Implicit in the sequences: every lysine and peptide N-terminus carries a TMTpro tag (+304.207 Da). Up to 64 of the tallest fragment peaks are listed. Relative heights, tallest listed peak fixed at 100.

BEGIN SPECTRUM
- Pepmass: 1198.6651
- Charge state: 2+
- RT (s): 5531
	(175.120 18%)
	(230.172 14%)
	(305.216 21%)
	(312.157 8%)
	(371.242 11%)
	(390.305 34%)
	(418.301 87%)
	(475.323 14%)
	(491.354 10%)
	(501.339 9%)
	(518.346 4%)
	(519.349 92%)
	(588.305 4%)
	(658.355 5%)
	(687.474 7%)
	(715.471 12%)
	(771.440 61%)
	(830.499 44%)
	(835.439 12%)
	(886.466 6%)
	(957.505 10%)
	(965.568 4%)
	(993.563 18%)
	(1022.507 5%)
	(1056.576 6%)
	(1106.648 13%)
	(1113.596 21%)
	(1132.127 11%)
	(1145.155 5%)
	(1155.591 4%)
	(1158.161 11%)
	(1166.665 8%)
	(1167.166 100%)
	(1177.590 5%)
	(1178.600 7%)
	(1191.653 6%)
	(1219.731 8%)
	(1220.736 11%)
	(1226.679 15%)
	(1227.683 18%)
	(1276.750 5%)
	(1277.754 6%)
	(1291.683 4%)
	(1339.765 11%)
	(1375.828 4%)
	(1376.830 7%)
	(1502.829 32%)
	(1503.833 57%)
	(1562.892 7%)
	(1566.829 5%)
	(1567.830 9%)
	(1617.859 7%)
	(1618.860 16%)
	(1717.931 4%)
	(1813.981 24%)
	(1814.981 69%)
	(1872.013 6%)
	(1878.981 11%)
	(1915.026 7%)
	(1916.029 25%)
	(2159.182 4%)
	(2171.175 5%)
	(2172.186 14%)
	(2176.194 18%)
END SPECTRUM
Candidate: LTPVDYLLGVADLTGELM(+15.99)R
Confidence in the match: near certain, 99%
Lower-ranked matches: nothing close
Modifications: oxidation on M18
Formula: C101[13C]7H179N23[15N]2O33S
Error: +6.8 ppm
Backbone bonds with an ion: 11 of 18
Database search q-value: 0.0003
Protein: Translin-associated protein X (Tsnax, Q9QZE7)
Residues: 182-200
Peak annotations:
175.120  y1
305.216  cleaved tag
312.157  internal PVD
371.242  y3-CH4SO
390.305  a1
418.301  b1
491.354  a2
501.339  b2-H2O
519.349  b2
588.305  internal PVDYL
658.355  y6-CH4SO
687.474  a4
715.471  b4
771.440  y7-CH4SO
830.499  b5
835.439  y7
886.466  y8-CH4SO
957.505  y9-CH4SO
965.568  a6
993.563  b6
1056.576  y10-CH4SO
1106.648  b7
1113.596  y11-CH4SO
1166.665  precursor-CH4SO++
1177.590  y11
1178.600  y11 iso1
1219.731  b8
1220.736  b8 iso1
1226.679  y12-CH4SO
1227.683  y12-CH4SO iso1
1276.750  b9
1277.754  b9 iso1
1339.765  y13-CH4SO
1375.828  b10
1376.830  b10 iso1
1502.829  y14-CH4SO
1503.833  y14-CH4SO iso1
1566.829  y14
1617.859  y15-CH4SO
1813.981  y17-CH4SO
1915.026  y18-CH4SO

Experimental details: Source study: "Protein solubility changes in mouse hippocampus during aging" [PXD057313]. Source species: Mus musculus. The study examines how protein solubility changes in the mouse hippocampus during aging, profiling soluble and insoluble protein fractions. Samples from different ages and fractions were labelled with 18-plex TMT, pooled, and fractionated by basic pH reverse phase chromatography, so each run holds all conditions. Sample details: run type: fraction series; material: hippocampus; fraction: 27. The protease here was trypsin. Setup: Orbitrap Exploris 480, HCD.